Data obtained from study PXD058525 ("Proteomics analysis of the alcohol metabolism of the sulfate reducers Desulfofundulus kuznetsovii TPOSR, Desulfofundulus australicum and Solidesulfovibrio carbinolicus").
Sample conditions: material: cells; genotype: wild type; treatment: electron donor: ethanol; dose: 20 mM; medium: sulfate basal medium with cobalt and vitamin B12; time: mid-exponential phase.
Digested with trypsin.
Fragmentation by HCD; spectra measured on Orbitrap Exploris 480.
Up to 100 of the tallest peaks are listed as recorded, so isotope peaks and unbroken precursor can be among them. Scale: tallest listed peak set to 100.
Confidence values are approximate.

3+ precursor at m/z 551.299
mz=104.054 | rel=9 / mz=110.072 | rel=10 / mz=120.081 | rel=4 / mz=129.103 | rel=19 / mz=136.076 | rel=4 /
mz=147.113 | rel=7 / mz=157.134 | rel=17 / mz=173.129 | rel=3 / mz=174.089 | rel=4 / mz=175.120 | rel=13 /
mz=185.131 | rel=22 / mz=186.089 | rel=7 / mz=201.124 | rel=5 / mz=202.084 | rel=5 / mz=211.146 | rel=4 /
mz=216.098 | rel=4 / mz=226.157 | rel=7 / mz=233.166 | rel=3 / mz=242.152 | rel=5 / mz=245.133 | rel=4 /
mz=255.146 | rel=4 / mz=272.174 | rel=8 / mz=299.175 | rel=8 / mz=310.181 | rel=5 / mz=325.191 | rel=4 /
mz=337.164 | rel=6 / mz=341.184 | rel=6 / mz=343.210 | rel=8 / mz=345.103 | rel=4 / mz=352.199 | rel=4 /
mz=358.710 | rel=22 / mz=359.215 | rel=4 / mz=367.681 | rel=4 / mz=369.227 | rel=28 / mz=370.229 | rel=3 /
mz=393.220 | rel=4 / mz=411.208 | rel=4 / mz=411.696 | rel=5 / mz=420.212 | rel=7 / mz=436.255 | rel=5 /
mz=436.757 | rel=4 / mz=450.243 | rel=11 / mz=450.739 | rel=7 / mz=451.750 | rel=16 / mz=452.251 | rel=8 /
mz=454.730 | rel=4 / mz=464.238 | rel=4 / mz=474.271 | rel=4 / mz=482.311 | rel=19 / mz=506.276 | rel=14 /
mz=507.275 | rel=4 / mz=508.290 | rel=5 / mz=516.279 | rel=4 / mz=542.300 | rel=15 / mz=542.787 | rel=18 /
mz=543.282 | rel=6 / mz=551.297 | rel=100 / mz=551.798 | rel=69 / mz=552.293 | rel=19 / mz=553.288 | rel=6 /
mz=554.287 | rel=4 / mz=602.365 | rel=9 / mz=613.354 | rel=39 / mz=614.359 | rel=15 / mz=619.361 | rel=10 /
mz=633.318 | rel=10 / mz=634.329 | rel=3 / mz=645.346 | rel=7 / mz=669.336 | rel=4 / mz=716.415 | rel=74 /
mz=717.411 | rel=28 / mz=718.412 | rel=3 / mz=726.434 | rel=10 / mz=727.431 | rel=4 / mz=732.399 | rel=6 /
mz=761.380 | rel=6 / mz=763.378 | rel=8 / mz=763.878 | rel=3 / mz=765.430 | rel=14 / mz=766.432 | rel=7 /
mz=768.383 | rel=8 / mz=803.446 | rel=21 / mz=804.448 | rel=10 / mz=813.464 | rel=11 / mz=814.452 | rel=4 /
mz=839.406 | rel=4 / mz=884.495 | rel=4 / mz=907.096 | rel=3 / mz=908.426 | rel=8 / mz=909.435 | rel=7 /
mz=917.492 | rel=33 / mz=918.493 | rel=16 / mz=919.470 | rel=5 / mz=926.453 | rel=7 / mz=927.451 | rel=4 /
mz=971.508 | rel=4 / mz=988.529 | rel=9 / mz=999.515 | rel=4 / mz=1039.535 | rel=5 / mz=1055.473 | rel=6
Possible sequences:
  GRNPQTNASIMLPPR: 99%
Formula: C69H118N24O21S; Explained intensity: 30%; Protein: Integration host factor subunit alpha (C3Y92_00740, A0A4P6HFG9); Protein positions: 65-79; Precursor neutral mass: 1650.875 Da
Assignments: 175.120 y1, 272.174 y2, 369.227 y3, 482.311 y4, 613.354 y5, 726.434 y6, 813.464 y7, 553.288 b5, 768.383 b7, 420.212 b8(2+), 926.453 b9, 1039.535 b10, 255.146 y2-NH3, 352.199 y3-NH3, 411.208 b8-H2O(2+), 411.696 b8-NH3(2+), 551.297 prec(3+), 104.054 imm. M, 370.229 y3 M+1, 554.287 b5 M+1, 614.359 y5 M+1, 727.431 y6 M+1, 927.451 b9 M+1
Likely interfering peptide: LANSPIYAPR, charge 2, m/z 551.31; its peaks: 185.131 b2, 299.175 b3, 343.210 y3, 506.276 y4, 619.361 y5, 716.415 y6, 803.446 y7, 917.492 y8, 988.529 y9